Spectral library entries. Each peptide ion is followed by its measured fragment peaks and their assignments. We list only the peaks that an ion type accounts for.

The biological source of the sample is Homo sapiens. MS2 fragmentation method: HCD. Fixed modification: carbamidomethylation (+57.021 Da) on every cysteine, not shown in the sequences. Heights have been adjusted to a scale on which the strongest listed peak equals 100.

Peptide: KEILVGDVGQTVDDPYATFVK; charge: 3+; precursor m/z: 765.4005
101.0713:14 <imm. Q>
102.0554:18 <imm. E>
120.0810:62 <imm. F>
129.1024:61 <y1-H2O>
136.0758:20 <imm. Y>
147.1128:21 <y1>
173.1285:28 <int. TV-CO>
183.1130:18 <int. TV-H2O>
186.0875:13 <int. GQ>
201.1234:48 <int. TV>
215.1390:10 <int. EI-CO>
240.1341:11 <b2-H2O>
243.1336:9 <int. EI>
246.1809:8 <y2>
249.1234:8 <int. TF>
258.1445:14 <b2>
285.1554:9 <int. VGQ>
320.1603:7 <int. ATF>
371.2291:16 <b3>
393.2488:12 <y3>
413.2292:22 <y7^2>
484.3133:20 <b4>
494.2988:15 <y4>
561.8111:9 <b11-H2O^2>
565.3337:10 <y5>
570.8167:20 <b11^2>
583.3816:37 <b5>
755.4309:25 <b7>
825.4507:70 <y7>
854.4993:29 <b8>
911.5199:18 <b9>
940.4771:26 <y8>
1039.5798:24 <b10>
1055.5050:100 <y9>
1122.6093:12 <b11-H2O>
1140.6324:19 <b11>
1154.5704:22 <y10>
1255.6195:20 <y11>
Probability: 99%

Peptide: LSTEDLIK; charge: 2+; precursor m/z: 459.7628
129.1030:17 <y1-H2O>
130.0871:19 <y1-NH3>
147.1136:27 <y1>
173.1294:60 <a2>
183.1140:6 <b2-H2O>
201.1244:33 <b2>
203.1039:7 <int. TE-CO>
213.0879:6 <int. TE-H2O>
229.1196:10 <int. DL>
231.0985:10 <int. TE>
242.1875:5 <y2-H2O>
245.0781:8 <int. ED>
260.1982:30 <y2>
328.1154:8 <int. TED-H2O>
340.1523:4 <int. EDL-H2O>
346.1263:44 <int. TED>
358.1623:11 <int. EDL>
373.2826:25 <y3>
431.2159:16 <b4>
433.1588:15 <int. STED>
488.3108:32 <y4>
518.2490:9 <a5>
528.2310:17 <b5-H2O>
546.2432:20 <b5>
599.3428:7 <y5-H2O>
617.3535:30 <y5>
641.3167:5 <b6-H2O>
659.3264:4 <b6>
700.3906:4 <y6-H2O>
718.4018:91 <y6>
787.4253:9 <y7-H2O>
805.4346:100 <y7>
Probability: 99%